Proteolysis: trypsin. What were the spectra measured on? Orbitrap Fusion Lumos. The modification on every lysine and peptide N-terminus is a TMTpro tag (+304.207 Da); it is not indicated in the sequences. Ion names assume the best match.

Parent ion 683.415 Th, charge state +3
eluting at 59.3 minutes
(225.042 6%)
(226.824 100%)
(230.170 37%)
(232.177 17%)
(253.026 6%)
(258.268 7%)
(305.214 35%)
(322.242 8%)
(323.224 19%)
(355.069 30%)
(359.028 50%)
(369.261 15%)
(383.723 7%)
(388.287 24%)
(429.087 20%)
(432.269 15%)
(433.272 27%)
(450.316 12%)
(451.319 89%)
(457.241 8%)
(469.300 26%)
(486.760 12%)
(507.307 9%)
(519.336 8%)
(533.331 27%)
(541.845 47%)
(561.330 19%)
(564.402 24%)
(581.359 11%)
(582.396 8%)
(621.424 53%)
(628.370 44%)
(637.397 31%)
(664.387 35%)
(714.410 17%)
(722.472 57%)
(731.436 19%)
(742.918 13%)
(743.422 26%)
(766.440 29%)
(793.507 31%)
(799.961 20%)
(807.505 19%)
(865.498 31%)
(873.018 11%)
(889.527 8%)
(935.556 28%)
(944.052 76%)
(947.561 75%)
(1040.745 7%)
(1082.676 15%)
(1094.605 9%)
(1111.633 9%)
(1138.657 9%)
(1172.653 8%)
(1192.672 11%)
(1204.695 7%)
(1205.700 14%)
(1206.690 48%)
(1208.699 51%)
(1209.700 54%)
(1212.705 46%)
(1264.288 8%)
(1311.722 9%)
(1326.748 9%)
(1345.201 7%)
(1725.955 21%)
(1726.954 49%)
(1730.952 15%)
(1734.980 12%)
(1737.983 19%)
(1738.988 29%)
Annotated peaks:
- 305.21: cleaved tag
- 369.26: b(1)++
- 451.32: y(1)
- 469.30: b(3)++
- 533.33: b(4)++
- 564.40: y(2)
- 621.42: y(3)
- 628.37: b(5)++
- 714.41: b(7)++
- 722.47: y(4)
- 742.92: b(8)++
- 793.51: y(5)
- 1094.61: y(7)-NH3
- 1111.63: y(7)
- 1311.72: y(9)
- 1326.75: b(6)
Possible sequences: {"KAEQW(kyn)ATGLK": "90%"}
PTMs: oxidation to kynurenine on W5
Formula: C74[13C]21H157N17[15N]6O25
Theoretical neutral mass: 2047.2248 Da
Matched intensity: 26%
Bonds covered: 8 of 9
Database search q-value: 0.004
Observed mass: 2047.223 Da